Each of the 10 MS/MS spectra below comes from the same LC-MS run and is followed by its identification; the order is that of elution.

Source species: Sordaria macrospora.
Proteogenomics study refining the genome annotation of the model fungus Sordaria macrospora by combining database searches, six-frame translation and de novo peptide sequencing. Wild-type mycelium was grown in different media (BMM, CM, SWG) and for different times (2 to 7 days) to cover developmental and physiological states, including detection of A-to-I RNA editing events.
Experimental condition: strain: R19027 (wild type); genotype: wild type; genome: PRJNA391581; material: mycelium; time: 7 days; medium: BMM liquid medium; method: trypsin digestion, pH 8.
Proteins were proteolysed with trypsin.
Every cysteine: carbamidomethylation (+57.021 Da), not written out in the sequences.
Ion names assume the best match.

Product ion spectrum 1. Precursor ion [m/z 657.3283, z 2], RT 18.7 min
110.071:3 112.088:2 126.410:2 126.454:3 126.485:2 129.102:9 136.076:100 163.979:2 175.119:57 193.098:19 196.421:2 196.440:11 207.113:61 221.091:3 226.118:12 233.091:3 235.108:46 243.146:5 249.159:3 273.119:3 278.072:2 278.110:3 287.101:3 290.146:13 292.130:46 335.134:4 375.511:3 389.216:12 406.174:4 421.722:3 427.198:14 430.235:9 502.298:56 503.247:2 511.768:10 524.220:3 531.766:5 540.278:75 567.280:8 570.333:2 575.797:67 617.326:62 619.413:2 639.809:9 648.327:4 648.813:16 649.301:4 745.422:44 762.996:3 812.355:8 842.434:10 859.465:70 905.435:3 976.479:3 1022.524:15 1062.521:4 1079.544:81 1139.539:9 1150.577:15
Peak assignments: 175.119: y_1 +R | 290.146: y_2 +D | 389.216: y_3 +V | 502.298: y_4 +L | 617.326: y_5 +D | 745.422: y_6 +K | 859.465: y_7 +N | 430.235: y_7^2+ | 1022.524: y_8 +Y | 511.768: y_8^2+ | 1079.544: y_9 +G | 540.278: y_9^2+ | 1150.577: y_10 +A | 575.797: y_10^2+ | 235.108: b_2 +YA | 292.130: b_3 +G | 812.355: b_7 | 1139.539: b_10 +LVD | 273.119: y_2-17 | 842.434: y_7-17 | 421.722: y_7-17^2+ | 1062.521: y_9-17 | 531.766: y_9-17^2+ | 567.280: y_10-17^2+ | 207.113: a_2 | 648.327: precursor-18^2+ | 648.813: precursor-17^2+ | 193.098: internal GY-28 | 221.091: internal GY | 243.146: internal NK | 335.134: internal GYN | 406.174: internal AGYN | 112.088: imm R-17 | 136.076: imm Y
Likeliest peptide: YAGYNKDLVDR (99%)
Calculated mass: 1312.6412 Da | Backbone bonds with an ion: 10 of 10 | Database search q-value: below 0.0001 | Protein match: Ubiquitin-conjugating enzyme E2 1 (SMACR_03927, A0A8S9A346) | Taxon: Sordaria macrospora | Order not shown by the fragments: none

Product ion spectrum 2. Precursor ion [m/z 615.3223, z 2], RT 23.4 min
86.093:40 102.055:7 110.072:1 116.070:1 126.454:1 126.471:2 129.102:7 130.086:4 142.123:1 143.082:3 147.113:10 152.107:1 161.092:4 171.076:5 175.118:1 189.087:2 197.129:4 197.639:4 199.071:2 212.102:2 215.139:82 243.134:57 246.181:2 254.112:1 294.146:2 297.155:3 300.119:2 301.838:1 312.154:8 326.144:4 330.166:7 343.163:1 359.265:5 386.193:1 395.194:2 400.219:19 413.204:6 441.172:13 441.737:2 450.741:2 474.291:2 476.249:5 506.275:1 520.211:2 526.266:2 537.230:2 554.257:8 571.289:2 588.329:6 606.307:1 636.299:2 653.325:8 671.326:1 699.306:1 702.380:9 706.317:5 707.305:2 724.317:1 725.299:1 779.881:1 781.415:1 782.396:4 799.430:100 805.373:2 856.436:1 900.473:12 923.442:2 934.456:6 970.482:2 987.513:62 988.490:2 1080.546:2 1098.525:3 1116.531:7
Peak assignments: 147.113: y_1 +K | 246.181: y_2 +V | 359.265: y_3 +L | 474.291: y_4 +D | 588.329: y_5 +N | 702.380: y_6 +N | 799.430: y_7 +P | 400.219: y_7^2+ | 900.473: y_8 +T | 450.741: y_8^2+ | 987.513: y_9 +S | 243.134: b_2 +LE | 330.166: b_3 +S | 129.102: y_1-18 | 130.086: y_1-17 | 781.415: y_7-18 | 782.396: y_7-17 | 441.737: y_8-18^2+ | 970.482: y_9-17 | 312.154: b_3-18 | 413.204: b_4-18 | 215.139: a_2 | 161.092: internal ST-28 | 171.076: internal ST-18 | 189.087: internal ST | 212.102: internal PN | 326.144: internal PNN | 343.163: internal NDL | 441.172: internal PNND | 554.257: internal PNNDL | 653.325: internal PNNDLV | 102.055: imm E
Likeliest peptide: LESTPNNDLVK (99%)
Calculated mass: 1228.6299 Da | Backbone bonds with an ion: 9 of 10 | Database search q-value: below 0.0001 | Protein match: SAP domain-containing protein (SMACR_04095, A0A8S8ZGZ2) | Taxon: Sordaria macrospora | Order not shown by the fragments: L1-E2

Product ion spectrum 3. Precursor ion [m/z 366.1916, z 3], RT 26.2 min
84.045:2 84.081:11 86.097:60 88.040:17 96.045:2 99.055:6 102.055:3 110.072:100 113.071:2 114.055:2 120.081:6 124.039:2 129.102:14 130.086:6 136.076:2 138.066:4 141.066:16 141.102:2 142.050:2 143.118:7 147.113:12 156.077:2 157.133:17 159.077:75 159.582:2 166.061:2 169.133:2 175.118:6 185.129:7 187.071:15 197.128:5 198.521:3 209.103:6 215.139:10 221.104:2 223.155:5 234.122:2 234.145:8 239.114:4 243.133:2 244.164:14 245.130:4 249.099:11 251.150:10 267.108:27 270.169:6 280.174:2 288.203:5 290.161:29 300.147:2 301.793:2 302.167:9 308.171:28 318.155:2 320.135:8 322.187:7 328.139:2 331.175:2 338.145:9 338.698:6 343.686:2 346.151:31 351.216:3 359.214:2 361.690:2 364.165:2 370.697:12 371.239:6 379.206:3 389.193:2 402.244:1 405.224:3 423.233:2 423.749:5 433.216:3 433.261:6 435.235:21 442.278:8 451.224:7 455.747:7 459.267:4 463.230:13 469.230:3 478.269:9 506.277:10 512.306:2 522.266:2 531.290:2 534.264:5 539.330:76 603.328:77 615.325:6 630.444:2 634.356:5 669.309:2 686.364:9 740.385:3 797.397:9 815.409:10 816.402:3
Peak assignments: 175.118: y_1 +R | 288.203: y_2 +L | 435.235: y_3 +M(ox) | 506.277: y_4 +A | 603.328: y_5 +P | 302.167: y_5^2+ | 740.385: y_6 +H | 370.697: y_6^2+ | 455.747: y_8^2+ +GL | 187.071: b_2 +DA | 371.239: y_3-64 | 442.278: y_4-64 | 245.130: y_4-17^2+ | 539.330: y_5-64 | 270.169: y_5-64^2+ | 338.698: y_6-64^2+ | 423.749: y_8-64^2+ | 88.040: a_1 | 159.077: a_2 | 223.155: internal LH-28 | 251.150: internal LH | 308.171: internal GLH | 379.206: internal AGLH | 405.224: internal GLHP | 86.097: imm L/I | 110.072: imm H
Likeliest peptide: DAGLHPAM(ox)LR (99%)
Calculated mass: 1095.5495 Da | Backbone bonds with an ion: 7 of 9 | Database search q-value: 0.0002 | Protein match: RNA helicase (SMACR_05246, A0A8S8ZUH8) | Taxon: Sordaria macrospora | Order not shown by the fragments: D1-A2, G3-L4

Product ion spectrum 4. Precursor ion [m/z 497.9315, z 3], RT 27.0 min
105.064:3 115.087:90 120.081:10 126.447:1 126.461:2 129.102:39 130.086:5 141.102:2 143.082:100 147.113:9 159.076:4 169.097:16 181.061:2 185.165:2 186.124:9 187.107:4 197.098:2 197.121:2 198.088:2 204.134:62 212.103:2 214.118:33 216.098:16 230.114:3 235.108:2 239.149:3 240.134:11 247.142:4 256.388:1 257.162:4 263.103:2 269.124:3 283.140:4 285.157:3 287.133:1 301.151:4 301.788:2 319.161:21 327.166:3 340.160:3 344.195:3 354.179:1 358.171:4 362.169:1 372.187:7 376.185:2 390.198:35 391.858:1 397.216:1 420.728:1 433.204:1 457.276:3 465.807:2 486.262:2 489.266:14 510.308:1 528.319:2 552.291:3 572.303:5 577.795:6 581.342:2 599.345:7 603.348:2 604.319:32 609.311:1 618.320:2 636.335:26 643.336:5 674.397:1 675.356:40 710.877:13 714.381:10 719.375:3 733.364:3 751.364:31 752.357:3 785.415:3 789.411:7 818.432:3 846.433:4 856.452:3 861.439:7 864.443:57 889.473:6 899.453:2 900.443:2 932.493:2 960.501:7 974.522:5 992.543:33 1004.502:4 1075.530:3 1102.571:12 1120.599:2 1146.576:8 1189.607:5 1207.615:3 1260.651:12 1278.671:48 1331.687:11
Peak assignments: 147.113: y_1 +K | 204.134: y_2 +G | 319.161: y_3 +D | 390.198: y_4 +A | 489.266: y_5 +V | 636.335: y_6 +F | 751.364: y_7 +D | 376.185: y_7^2+ | 864.443: y_8 +L | 992.543: y_9 +K | 1120.599: y_10 +Q | 604.319: y_11^2+ +S | 1278.671: y_12 +A | 675.356: y_13^2+ +A | 710.877: y_14^2+ +A | 143.082: b_2 +AA | 214.118: b_3 +A | 285.157: b_4 +A | 372.187: b_5 +S | 856.452: b_9 | 129.102: y_1-18 | 130.086: y_1-17 | 187.107: y_2-17 | 301.151: y_3-18 | 618.320: y_6-18 | 846.433: y_8-18 | 974.522: y_9-18 | 552.291: y_10-17^2+ | 1260.651: y_12-18 | 1331.687: y_13-18 | 354.179: b_5-18 | 115.087: a_2 | 186.124: a_3 | 257.162: a_4 | 344.195: a_5 | 159.076: internal AS | 198.088: internal SQ-18 | 212.103: internal AAS-18 | 216.098: internal SQ | 230.114: internal AAS | 235.108: internal DF-28 | 247.142: internal FV | 263.103: internal DF | 269.124: internal ASQ-18 | 287.133: internal ASQ | 358.171: internal AASQ | 362.169: internal DFV | 457.276: internal SQKL | 120.081: imm F
Likeliest peptide: AAAASQKLDFVADGK (99%)
Calculated mass: 1490.7729 Da | Backbone bonds with an ion: 14 of 14 | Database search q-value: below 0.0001 | Protein match: Uncharacterized protein (SMACR_03822, A0A8S8ZHN4) | Taxon: Sordaria macrospora | Order not shown by the fragments: none

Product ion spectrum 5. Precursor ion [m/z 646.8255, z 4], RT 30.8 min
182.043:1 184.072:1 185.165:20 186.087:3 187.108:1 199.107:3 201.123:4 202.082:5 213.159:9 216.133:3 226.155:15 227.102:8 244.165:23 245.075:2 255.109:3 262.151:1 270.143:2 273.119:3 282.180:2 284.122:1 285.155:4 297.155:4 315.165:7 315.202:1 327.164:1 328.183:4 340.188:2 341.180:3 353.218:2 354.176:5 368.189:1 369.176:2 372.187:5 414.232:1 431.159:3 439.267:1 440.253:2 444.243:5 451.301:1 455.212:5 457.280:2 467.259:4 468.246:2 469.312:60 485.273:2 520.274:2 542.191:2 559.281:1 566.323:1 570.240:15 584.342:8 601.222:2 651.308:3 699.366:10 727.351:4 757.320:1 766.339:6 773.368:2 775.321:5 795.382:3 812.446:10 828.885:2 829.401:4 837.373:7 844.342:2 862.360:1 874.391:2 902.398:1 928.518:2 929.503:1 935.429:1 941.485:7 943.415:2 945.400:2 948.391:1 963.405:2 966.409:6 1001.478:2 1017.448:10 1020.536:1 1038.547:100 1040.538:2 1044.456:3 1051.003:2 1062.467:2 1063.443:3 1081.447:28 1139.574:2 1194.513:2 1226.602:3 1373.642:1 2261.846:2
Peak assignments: 244.165: y_2 +PK | 469.312: y_4 +PK | 699.366: y_6 +DD | 812.446: y_7 +L | 941.485: y_8 +E | 1038.547: y_9 +P | 1139.574: y_10 +T | 1226.602: y_11 +S | 1373.642: y_12 +M(ox) | 828.885: y_15^2+ +PAD | 285.155: b_3 +VAN | 372.187: b_4 +S | 485.273: b_5 +I | 584.342: b_6 +V | 928.518: b_9 +SKE | 226.155: y_2-18 | 451.301: y_4-18 | 341.180: y_6-18^2+ | 1020.536: y_9-18 | 354.176: b_4-18 | 467.259: b_5-18 | 468.246: b_5-17 | 566.323: b_6-18 | 184.072: internal NS-18 | 185.165: internal IV-28 | 186.087: internal AN | 187.108: internal VS | 199.107: internal TP | 201.123: internal SI | 202.082: internal NS | 213.159: internal IV | 216.133: internal SK | 227.102: internal EP | 255.109: internal ANS-18 | 273.119: internal ANS | 284.122: internal PAD | 297.155: internal NSI-18 | 315.165: internal NSI | 315.202: internal VSK | 340.188: internal PEL | 414.232: internal NSIV | 431.159: internal PADM(ox) | 444.243: internal VSKE | 455.212: internal PELD | 570.240: internal PELDD
Likeliest peptide: VANSIVSKEPADM(ox)STPELDDPKPK (99%)
Calculated mass: 2583.2738 Da | Backbone bonds with an ion: 14 of 23 | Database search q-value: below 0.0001 | Protein match: Histone-binding protein RBBP4-like N-terminal domain-containing protein (SMACR_06531, A0A8S8ZW92) | Taxon: Sordaria macrospora | Order not shown by the fragments: V1-N3, S7-E9, P10-D12, P21-K22, P23-K24

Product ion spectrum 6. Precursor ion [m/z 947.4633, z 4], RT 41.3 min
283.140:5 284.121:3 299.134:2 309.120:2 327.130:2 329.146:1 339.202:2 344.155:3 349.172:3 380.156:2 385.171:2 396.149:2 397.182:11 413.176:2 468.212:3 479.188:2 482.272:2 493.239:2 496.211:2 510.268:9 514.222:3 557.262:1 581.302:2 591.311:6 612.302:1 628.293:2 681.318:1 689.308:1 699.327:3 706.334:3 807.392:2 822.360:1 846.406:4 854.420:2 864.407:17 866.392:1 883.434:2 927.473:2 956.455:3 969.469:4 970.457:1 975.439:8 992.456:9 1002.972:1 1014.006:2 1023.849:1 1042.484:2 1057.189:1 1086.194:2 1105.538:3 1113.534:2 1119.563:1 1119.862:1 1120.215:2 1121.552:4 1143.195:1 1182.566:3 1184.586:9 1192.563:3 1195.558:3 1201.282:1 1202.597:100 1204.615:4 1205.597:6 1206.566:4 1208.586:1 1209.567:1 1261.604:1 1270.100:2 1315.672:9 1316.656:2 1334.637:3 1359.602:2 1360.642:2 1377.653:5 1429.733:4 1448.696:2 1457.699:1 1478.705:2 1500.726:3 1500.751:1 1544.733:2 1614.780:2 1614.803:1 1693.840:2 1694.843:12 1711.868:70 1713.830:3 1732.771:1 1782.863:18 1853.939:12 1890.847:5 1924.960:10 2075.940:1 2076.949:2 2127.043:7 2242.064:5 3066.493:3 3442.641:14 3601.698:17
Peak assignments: 349.172: y_3 +DSK | 591.311: y_5 +NK | 706.334: y_6 +D | 807.392: y_7 +T | 864.407: y_8 +G | 992.456: y_9 +Q | 1105.538: y_10 +I | 1202.597: y_11 +P | 1315.672: y_12 +L | 1429.733: y_13 +N | 1500.751: y_14 +A | 1614.803: y_15 +N | 1711.868: y_16 +P | 1782.863: y_17 +A | 1853.939: y_18 +A | 927.473: y_18^2+ | 1924.960: y_19 +A | 2127.043: y_21 +TT | 2242.064: y_22 +D | 1121.552: y_22^2+ | 1205.597: y_24^2+ +PA | 1270.100: y_25^2+ +E | 1119.563: y_33^3+ | 3601.698: y_36 +GTS | 344.155: b_4 | 1377.653: b_14 | 1002.972: b_21^2+ | 2075.940: b_22 +A | 689.308: y_6-17 | 846.406: y_8-18 | 975.439: y_9-17 | 1184.586: y_11-18 | 1693.840: y_16-18 | 1694.843: y_16-17 | 883.434: y_17-17^2+ | 1261.604: y_25-17^2+ | 1713.830: y_34-17^2+ | 327.130: b_4-17 | 413.176: b_5-18 | 514.222: b_6-18 | 1360.642: b_14-17 | 1457.699: b_15-17 | 822.360: b_17-17^2+ | 283.140: internal APN | 284.121: internal PAD | 339.202: internal PIQ | 385.171: internal PADT | 397.182: internal PNAN | 510.268: internal PNANL | 2076.949: b_22 13C
Likeliest peptide: GQGTSTSTTADLKEPADTTAAAPNANLPIQGTDNKDSK (99%)
Calculated mass: 3785.8191 Da | Backbone bonds with an ion: 23 of 37 | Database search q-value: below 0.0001 | Protein match: FAD dependent oxidoreductase domain-containing protein (SMACR_06593, A0A8S8ZTL9) | Taxon: Sordaria macrospora | Order not shown by the fragments: G1-Q2, G3-T4, T6-K13, P15-A16, N34-K35, D36-K38

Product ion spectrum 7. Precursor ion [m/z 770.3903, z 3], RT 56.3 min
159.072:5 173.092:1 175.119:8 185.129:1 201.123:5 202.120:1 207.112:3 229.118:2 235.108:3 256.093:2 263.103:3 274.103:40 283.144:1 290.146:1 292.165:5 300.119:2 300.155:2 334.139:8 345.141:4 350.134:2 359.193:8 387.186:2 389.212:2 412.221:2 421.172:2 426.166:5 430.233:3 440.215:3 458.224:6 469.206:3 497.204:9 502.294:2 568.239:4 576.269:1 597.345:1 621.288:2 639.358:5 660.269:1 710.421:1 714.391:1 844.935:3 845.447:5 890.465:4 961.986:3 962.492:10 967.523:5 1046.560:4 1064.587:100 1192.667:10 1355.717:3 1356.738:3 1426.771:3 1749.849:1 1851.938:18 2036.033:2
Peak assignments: 175.119: y_1 +R | 290.146: y_2 +D | 389.212: y_3 +V | 502.294: y_4 +I | 639.358: y_5 +H | 967.523: y_9 | 1064.587: y_10 +P | 1192.667: y_11 +K | 1355.717: y_12 +Y | 1426.771: y_13 +A | 844.935: y_15^2+ +FD | 1851.938: y_16 +Y | 961.986: y_17^2+ +A | 2036.033: y_18 +I | 274.103: b_3 +TGD | 387.186: b_4 +I | 458.224: b_5 +A | 621.288: b_6 +Y | 1046.560: y_10-18 | 256.093: b_3-18 | 440.215: b_5-18 | 359.193: a_4 | 185.129: internal IA | 201.123: internal DI-28 | 207.112: internal AY-28 | 229.118: internal DI | 235.108: internal AY | 263.103: internal FD | 292.165: internal YK | 300.155: internal DIA | 334.139: internal FDA | 350.134: internal DAY | 426.166: internal YFD | 497.204: internal AYFD
Likeliest peptide: TGDIAYFDAYKPGGTIHIVDR (99%)
Calculated mass: 2308.1488 Da | Backbone bonds with an ion: 14 of 20 | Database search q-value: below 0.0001 | Protein match: 4-coumarate-CoA ligase (SMACR_06545, A0A8S8ZSF7) | Taxon: Sordaria macrospora | Order not shown by the fragments: T1-D3, F7-D8, G13-I16

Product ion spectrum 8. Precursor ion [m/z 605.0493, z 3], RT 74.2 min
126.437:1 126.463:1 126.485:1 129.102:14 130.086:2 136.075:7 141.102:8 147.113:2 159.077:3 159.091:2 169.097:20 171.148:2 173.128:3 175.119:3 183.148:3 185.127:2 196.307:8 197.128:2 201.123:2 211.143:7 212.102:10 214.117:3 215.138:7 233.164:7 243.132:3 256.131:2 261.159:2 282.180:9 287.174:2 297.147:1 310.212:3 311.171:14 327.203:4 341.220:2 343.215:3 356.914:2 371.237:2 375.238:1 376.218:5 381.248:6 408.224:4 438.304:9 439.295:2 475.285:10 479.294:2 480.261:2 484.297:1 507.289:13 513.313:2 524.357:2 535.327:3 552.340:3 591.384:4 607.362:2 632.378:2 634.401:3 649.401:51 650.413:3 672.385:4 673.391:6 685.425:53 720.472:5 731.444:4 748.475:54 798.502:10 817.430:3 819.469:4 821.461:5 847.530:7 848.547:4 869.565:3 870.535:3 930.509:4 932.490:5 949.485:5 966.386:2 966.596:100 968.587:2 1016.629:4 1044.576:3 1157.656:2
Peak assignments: 147.113: y_1 +K | 376.218: y_4 +ASA | 475.285: y_5 +V | 685.425: y_7 +PL | 343.215: y_7^2+ | 798.502: y_8 +L | 966.596: y_10 +PA | 438.304: b_4 | 649.401: b_6 +PN | 748.475: b_7 +V | 847.530: b_8 +V | 129.102: y_1-18 | 130.086: y_1-17 | 201.123: y_2-17 | 287.174: y_3-18 | 211.143: b_4-17^2+ | 632.378: b_6-17 | 731.444: b_7-17 | 720.472: a_7 | 141.102: internal PA-28 | 159.077: internal AS | 169.097: internal PA | 185.127: internal AL | 197.128: internal PV | 212.102: internal PN | 214.117: internal NV | 282.180: internal PAL | 310.212: internal IPV | 311.171: internal VPN | 381.248: internal VPAL | 408.224: internal PVPN | 507.289: internal PVPNV | 591.384: internal PALPLV
Likeliest peptide: KIPVPNVVPALPLVASAK (99%)
Calculated mass: 1812.1237 Da | Backbone bonds with an ion: 9 of 17 | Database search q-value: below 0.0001 | Protein match: CMP/dCMP-type deaminase domain-containing protein (SMACR_06827, A0A8S8ZKZ7) | Taxon: Sordaria macrospora | Order not shown by the fragments: K1-V4, P5-N6, P9-A10, P12-L13, A15-A17

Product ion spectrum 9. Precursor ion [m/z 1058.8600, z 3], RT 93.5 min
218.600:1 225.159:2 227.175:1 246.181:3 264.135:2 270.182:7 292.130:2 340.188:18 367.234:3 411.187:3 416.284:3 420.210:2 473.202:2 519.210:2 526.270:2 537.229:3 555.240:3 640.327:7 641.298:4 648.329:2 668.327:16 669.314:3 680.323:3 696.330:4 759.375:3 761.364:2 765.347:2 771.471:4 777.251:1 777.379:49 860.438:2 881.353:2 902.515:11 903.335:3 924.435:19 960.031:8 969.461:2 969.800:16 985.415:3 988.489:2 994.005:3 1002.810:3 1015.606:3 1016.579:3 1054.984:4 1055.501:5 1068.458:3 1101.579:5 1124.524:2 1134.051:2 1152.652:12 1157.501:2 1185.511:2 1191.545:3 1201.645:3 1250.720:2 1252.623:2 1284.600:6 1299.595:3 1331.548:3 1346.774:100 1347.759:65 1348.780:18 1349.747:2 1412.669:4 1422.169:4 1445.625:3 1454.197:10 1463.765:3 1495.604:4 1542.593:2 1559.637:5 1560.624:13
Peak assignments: 246.181: y_2 +VK | 416.284: y_4 +GL | 771.471: y_8 | 902.515: y_9 +M | 1015.606: y_10 +L | 1152.652: y_11 +H | 1346.774: y_13 +PP | 270.182: b_3 +GIV | 367.234: b_4 +P | 1124.524: y_21-17^2+ | 340.188: internal PIE | 526.270: internal PIEW
Likeliest peptide: GIVPIEWDM(ox)DQGNEIDPPHLMGQVAGLVK (90%)
Calculated mass: 3173.5526 Da | Backbone bonds with an ion: 9 of 28 | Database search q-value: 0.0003 | Protein match: 2-nitropropane dioxygenase (SMACR_03971, A0A8S8ZZX3) | Taxon: Sordaria macrospora | Order not shown by the fragments: G1-V3, I5-D16, G22-A25, G26-L27, V28-K29

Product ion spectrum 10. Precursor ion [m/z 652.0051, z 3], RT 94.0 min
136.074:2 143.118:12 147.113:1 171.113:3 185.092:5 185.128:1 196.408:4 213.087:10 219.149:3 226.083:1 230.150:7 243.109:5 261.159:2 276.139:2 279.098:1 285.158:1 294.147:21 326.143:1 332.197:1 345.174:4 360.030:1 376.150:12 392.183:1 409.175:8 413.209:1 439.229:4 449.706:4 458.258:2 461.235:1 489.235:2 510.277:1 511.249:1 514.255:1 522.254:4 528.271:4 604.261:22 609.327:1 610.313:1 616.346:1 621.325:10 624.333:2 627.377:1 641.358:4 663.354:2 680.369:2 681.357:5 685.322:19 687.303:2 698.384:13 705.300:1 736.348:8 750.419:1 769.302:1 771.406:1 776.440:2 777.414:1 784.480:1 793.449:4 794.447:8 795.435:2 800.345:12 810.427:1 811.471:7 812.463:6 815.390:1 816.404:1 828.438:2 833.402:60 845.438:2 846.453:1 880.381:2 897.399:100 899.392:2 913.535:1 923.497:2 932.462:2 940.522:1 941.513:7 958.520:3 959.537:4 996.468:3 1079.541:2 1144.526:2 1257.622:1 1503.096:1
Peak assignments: 147.113: y_1 +K | 294.147: y_2 +M(ox) | 409.175: y_3 +D | 522.254: y_4 +L | 685.322: y_5 +Y | 800.345: y_6 +D | 897.399: y_7 +P | 996.468: y_8 +V | 771.406: y_13^2+ | 171.113: b_2 +GI | 285.158: b_3 +N | 413.209: b_4 +Q | 514.255: b_5 +T | 698.384: b_7 +LA | 811.471: b_8 +L | 958.520: b_9 +F | 230.150: y_2-64 | 276.139: y_2-18 | 345.174: y_3-64 | 458.258: y_4-64 | 621.325: y_5-64 | 736.348: y_6-64 | 833.402: y_7-64 | 880.381: y_7-17 | 1079.541: y_9-64 | 609.327: b_6-18 | 610.313: b_6-17 | 680.369: b_7-18 | 681.357: b_7-17 | 793.449: b_8-18 | 794.447: b_8-17 | 940.522: b_9-18 | 941.513: b_9-17 | 143.118: a_2 | 185.092: internal PD-28 | 185.128: internal LA | 213.087: internal PD | 243.109: internal NQ | 261.159: internal LF | 279.098: internal DY | 332.197: internal ALF | 376.150: internal PDY | 392.183: internal DYL | 489.235: internal PDYL | 604.261: internal PDYLD | 136.074: imm Y
Likeliest peptide: GINQTLALFVPDYLDM(ox)K (99%)
Calculated mass: 1952.9918 Da | Backbone bonds with an ion: 14 of 16 | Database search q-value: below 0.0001 | Protein match: Mitochondrial acidic protein MAM33 (SMACR_06428, A0A8S8ZDT6) | Taxon: Sordaria macrospora | Order not shown by the fragments: G1-I2, L6-A7